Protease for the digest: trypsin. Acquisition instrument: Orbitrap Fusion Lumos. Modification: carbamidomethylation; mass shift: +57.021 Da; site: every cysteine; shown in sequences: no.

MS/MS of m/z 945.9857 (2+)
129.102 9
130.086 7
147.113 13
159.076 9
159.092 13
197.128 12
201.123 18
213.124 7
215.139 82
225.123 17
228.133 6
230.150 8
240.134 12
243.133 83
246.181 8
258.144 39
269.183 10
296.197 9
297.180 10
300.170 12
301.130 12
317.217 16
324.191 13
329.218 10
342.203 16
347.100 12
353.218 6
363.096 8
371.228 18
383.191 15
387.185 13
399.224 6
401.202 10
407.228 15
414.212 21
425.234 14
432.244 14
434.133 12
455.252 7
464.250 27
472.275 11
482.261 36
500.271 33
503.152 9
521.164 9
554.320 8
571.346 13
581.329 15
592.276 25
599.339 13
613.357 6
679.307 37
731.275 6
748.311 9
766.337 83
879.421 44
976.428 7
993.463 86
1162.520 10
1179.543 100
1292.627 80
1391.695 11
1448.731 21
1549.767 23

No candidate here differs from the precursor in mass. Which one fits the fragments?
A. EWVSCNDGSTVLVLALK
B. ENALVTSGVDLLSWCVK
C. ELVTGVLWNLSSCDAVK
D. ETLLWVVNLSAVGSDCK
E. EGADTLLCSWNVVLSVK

Final answer: C, ELVTGVLWNLSSCDAVK. Matches among the b and y ions: 1 for A, 2 for B, 17 for C, 1 for D and 2 for E.

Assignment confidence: confident
Peak labels:
129.102,y1-H2O
130.086,y1-NH3
147.113,y1
159.076,int TG
159.092,imm(W)
201.123,int VT
215.139,a2
225.123,b2-H2O
228.133,int NL
240.134,int VTG-H2O
243.133,b2
246.181,y2
258.144,int VTG
300.170,int LW
301.130,int WN
317.217,y3
324.191,b3-H2O
342.203,b3
347.100,int CDA
363.096,int SCD
371.228,int LVTG
414.212,int LWN
425.234,b4-H2O
432.244,y4
434.133,int SCDA
472.275,a5
482.261,b5-H2O
500.271,b5
571.346,a6
581.329,b6-H2O
592.276,y5
599.339,b6
679.307,y6
766.337,y7
879.421,y8
993.463,y9
1162.520,y10-NH3
1179.543,y10
1292.627,y11
1391.695,y12
1549.767,y14